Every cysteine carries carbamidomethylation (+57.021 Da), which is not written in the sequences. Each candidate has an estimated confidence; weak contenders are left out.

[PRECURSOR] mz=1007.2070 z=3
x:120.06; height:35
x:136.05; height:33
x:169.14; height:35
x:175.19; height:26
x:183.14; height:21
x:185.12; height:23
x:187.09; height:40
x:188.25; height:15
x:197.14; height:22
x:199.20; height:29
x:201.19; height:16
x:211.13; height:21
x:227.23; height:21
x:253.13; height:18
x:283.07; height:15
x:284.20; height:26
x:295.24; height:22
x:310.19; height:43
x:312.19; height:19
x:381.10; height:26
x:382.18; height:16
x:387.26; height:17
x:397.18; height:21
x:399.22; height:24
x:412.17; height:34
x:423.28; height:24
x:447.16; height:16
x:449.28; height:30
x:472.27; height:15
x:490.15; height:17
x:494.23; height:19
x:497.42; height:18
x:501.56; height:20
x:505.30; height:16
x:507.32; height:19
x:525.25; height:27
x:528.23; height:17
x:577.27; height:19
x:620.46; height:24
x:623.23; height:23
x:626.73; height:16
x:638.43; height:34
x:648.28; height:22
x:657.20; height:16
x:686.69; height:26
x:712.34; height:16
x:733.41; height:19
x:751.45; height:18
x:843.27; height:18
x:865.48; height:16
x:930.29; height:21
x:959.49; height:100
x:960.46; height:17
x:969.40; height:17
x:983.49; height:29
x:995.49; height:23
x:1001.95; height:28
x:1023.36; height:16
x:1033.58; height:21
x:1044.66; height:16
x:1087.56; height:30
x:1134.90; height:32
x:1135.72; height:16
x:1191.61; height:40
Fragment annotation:
120.06,F immonium
175.19,y1
412.17,b5
525.25,b6
638.43,b7
733.41,b8-H2O
751.45,b8
959.49,y9
960.46,y9 M+1
983.49,y18++
1087.56,y10
1134.90,y21++
1191.61,y22++
Match: GASPVLLISDTGFDELFGLKPSVATESLR
Probability correct: 0.90
Molecular formula: C136H219N33O44
Precursor error: +2.6 ppm
Share of listed intensity explained: 29%
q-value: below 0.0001
From protein: Putative virion structural protein 8 (SPN3US_0081, G5DEH4)
Protein positions: 136-164
Neutral mass: 3018.599 Da
Order not shown by the fragments: G1-V5, S9-T11, G12-L19, P21-L28

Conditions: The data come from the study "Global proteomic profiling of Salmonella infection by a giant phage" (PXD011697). Sample origin: Salmonella phage SPN3US. Conditions of this sample: material: cells; medium: M9CA medium with glucose. Digestion of the proteins employed trypsin. What were the spectra measured on? Orbitrap Fusion Lumos. MS2 resolution: low (0.5 m/z tolerance).